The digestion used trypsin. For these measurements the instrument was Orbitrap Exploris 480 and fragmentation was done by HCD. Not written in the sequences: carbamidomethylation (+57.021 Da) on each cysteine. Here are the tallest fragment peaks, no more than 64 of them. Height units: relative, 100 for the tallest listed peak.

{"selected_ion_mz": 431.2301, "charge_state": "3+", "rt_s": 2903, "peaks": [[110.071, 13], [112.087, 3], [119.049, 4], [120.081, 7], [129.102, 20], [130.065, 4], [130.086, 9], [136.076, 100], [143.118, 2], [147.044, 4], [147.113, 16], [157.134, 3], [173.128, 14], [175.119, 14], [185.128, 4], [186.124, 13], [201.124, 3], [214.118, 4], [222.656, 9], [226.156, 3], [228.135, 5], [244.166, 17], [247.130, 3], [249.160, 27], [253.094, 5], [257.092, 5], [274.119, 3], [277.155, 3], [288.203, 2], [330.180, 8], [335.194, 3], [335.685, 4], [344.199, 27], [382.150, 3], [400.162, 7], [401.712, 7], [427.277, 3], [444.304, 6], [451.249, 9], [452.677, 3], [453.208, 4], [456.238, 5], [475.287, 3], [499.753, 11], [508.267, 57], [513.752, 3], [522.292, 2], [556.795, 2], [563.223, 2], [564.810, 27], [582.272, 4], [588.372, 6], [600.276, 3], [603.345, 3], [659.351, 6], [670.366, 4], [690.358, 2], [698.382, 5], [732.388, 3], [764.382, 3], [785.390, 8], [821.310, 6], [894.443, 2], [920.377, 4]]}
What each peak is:
175.119  y1 +R
444.304  y3 +LR
222.656  y3 2+
344.199  y5 2+ +QD
401.712  y6 2+ +D
451.249  y7 2+ +V
508.267  y8 2+ +N
564.810  y9 2+ +L
277.155  b2 +YL
427.277  y3-NH3
670.366  y5-NH3
335.194  y5-H2O 2+
335.685  y5-NH3 2+
785.390  y6-NH3
499.753  y8-NH3 2+
249.160  a2
186.124  internal NV-CO
214.118  internal NV
228.135  internal LN
112.087  imm(R-NH3)
136.076  imm(Y)
Sequence: YLNVDQDLRR (prob. 0.99)
Mods: none | Formula: C55H90N18O18 | Calculated mass: 1290.6680 Da | Explained intensity: 60% | Bond coverage: 7 of 9 | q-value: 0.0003